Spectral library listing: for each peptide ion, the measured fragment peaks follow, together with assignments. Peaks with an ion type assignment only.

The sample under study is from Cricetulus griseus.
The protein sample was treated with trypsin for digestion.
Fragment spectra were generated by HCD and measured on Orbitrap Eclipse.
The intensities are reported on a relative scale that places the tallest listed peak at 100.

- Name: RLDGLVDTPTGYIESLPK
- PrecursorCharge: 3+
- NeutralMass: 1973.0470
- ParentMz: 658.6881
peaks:
171.113 = 17 (int(GL))
185.165 = 19 (int(LV-CO))
199.108 = 14 (int(TP))
201.124 = 10 (int(SL))
213.160 = 10 (int(LV))
215.104 = 9 (int(VD))
226.155 = 8 (y2-H2O)
229.119 = 12 (int(LD))
244.165 = 56 (y2)
385.220 = 16 (b3)
444.280 = 11 (y4)
543.797 = 9 (y10-H2O++)
552.800 = 42 (y10++)
555.324 = 54 (b5)
573.324 = 17 (y5)
626.395 = 8 (a6)
651.838 = 8 (y12-H2O++)
654.396 = 37 (b6)
686.409 = 17 (y6)
769.419 = 100 (b7)
842.475 = 9 (a8)
849.467 = 20 (y7)
852.457 = 19 (b8-H2O)
870.467 = 75 (b8)
906.492 = 42 (y8)
1007.533 = 24 (y9)
1086.573 = 15 (y10-H2O)
1104.596 = 40 (y10)
1125.584 = 10 (b11)
Confidence: 0.99

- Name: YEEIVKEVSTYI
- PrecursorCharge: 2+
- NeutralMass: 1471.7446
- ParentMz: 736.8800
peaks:
265.118 = 100 (a2)
293.112 = 77 (b2)
295.165 = 84 (y2)
422.155 = 71 (b3)
535.239 = 34 (b4)
839.461 = 28 (y7)
873.443 = 22 (b7-H2O)
891.448 = 27 (b7)
938.512 = 25 (y8)
990.530 = 39 (b8)
1059.527 = 25 (b9-H2O)
1161.578 = 25 (b10-NH3)
1178.573 = 19 (b10)
1180.627 = 19 (y10)
Confidence: 0.99

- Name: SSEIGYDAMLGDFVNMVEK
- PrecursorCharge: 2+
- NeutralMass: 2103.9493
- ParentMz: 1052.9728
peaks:
157.060 = 18 (b2-H2O)
175.071 = 12 (b2)
258.145 = 12 (y2-H2O)
276.155 = 18 (y2)
286.103 = 71 (b3-H2O)
304.113 = 71 (b3)
336.119 = 8 (int(GYD))
345.156 = 4 (int(VNM))
350.134 = 4 (int(YDA))
375.224 = 17 (y3)
389.202 = 10 (a4)
407.156 = 8 (int(GYDA))
417.198 = 13 (b4)
446.226 = 5 (a5)
449.203 = 12 (int(IGYD))
456.208 = 9 (b5-H2O)
474.217 = 13 (b5)
506.264 = 14 (y4)
619.274 = 6 (b6-H2O)
620.306 = 37 (y5)
637.283 = 8 (b6)
719.378 = 13 (y6)
734.306 = 7 (b7-H2O)
752.312 = 9 (b7)
805.332 = 10 (b8-H2O)
823.342 = 13 (b8)
866.438 = 29 (y7)
936.383 = 8 (b9-H2O)
954.384 = 9 (b9)
981.470 = 15 (y8)
1038.490 = 100 (y9)
1151.575 = 66 (y10)
1282.613 = 42 (y11)
1353.655 = 34 (y12)
1468.680 = 48 (y13)
1631.727 = 16 (y14)
1671.738 = 4 (y15-NH3)
1688.776 = 48 (y15)
Confidence: 0.99